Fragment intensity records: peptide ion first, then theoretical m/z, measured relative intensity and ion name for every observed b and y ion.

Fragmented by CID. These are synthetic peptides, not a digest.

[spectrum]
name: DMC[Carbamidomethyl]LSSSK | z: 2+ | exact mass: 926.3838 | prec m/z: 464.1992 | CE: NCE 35
Product m/z	height	Annotation
681.324	100.0	y6
521.293	37.4	y5
408.209	31.5	y4
407.105	28.8	b3
247.075	19.5	b2
341.165	13.1	y6++
321.177	10.4	y3
520.189	7.7	b4
607.221	5.1	b5
234.145	2.7	y2
781.286	1.2	b7
694.253	0.8	b6
147.113	0.8	y1
261.150	0.3	y5++
812.364	0.2	y7

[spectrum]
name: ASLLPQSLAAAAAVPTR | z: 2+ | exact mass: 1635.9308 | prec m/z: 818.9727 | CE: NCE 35
Product m/z	height	Annotation
1252.701	100.0	y13
626.854	87.9	y13++
373.219	85.5	y3
1264.726	59.7	b14
472.288	50.5	y4
543.325	28.9	y5
1165.658	28.6	b13
827.473	27.4	y9
614.362	27.4	y6
685.399	21.8	y7
756.436	21.0	y8
1094.620	16.5	b12
1023.583	15.1	b11
385.245	14.7	b4
881.509	13.3	b9
683.396	12.3	y14++
952.546	11.7	b10
810.472	9.8	b8
272.160	7.5	b3
940.557	7.3	y10
1027.589	6.8	y11
697.388	5.7	b7
1155.648	2.6	y12
610.356	2.5	b6
1365.785	2.2	y14
739.938	1.9	y15++
783.454	1.0	y16++
482.297	0.8	b5
414.240	0.3	y9++
1462.826	0.3	b16
276.167	0.3	y2
514.298	0.2	y11++
1361.779	0.1	b15
578.328	0.1	y12++

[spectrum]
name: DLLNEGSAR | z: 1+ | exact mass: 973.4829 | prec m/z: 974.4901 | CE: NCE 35
Product m/z	height	Annotation
859.463	100.0	y8
390.210	12.0	y4
746.379	3.6	y7
519.252	1.9	y5
729.341	1.9	b7
585.288	1.7	b5
633.295	1.6	y6
800.378	0.6	b8
342.202	0.6	b3
642.309	0.5	b6
456.245	0.5	b4
333.188	0.4	y3

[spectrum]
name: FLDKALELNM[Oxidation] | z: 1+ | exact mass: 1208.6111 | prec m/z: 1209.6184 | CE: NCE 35
Product m/z	height	Annotation
930.529	100.0	b8
817.445	62.9	b7
1044.572	57.1	b9
688.403	36.7	b6
834.439	14.5	y7
575.319	13.7	b5
949.466	11.7	y8
504.282	7.5	b4
706.344	5.0	y6
635.307	3.7	y5
1062.550	3.4	y9
376.187	2.2	b3
393.180	1.8	y3
522.223	1.7	y4